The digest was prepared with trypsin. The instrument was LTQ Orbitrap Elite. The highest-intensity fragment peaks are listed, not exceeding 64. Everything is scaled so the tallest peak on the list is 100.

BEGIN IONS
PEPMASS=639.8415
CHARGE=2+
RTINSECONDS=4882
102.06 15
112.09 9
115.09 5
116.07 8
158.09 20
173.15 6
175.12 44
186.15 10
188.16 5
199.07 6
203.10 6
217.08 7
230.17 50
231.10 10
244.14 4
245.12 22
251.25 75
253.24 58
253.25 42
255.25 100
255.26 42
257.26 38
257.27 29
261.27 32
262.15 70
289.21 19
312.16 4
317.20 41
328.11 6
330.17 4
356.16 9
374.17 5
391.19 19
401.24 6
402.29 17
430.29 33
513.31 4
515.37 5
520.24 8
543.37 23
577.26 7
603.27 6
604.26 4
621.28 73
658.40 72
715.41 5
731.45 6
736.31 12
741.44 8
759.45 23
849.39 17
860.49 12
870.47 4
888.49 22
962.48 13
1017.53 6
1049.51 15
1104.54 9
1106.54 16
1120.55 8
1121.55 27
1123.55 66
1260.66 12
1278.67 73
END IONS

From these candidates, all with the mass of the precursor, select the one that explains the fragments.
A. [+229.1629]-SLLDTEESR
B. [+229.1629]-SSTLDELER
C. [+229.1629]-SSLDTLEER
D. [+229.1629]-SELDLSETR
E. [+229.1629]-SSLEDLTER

A ([+229.1629]-SLLDTEESR). b and y ions with a match: 15 for A, 3 for B, 3 for C, 3 for D and 3 for E.

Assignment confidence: very strong, 99%
Assignments:
| m/z | ion |
|---|---|
| 175.12 | y1 |
| 262.15 | y2 |
| 391.19 | y3 |
| 520.24 | y4 |
| 621.28 | y5 |
| 736.31 | y6 |
| 849.39 | y7 |
| 962.48 | y8 |
| 317.20 | b1 |
| 430.29 | b2 |
| 543.37 | b3 |
| 658.40 | b4 |
| 759.45 | b5 |
| 888.49 | b6 |
| 1017.53 | b7 |
| 158.09 | y1-NH3 |
| 244.14 | y2-H2O |
| 245.12 | y2-NH3 |
| 374.17 | y3-NH3 |
| 603.27 | y5-H2O |
| 604.26 | y5-NH3 |
| 741.44 | b5-H2O |
| 870.47 | b6-H2O |
| 289.21 | a1 |
| 402.29 | a2 |
| 515.37 | a3 |
| 731.45 | a5 |
| 860.49 | a6 |
| 1278.67 | prec |
| 199.07 | int. DT-H2O |
| 203.10 | int. TE-CO |
| 217.08 | int. DT |
| 231.10 | int. TE |
| 312.16 | int. LDT-H2O |
| 330.17 | int. LDT |
| 102.06 | E immonium |
| 112.09 | R-NH3 immonium |
| 230.17 | whole tag |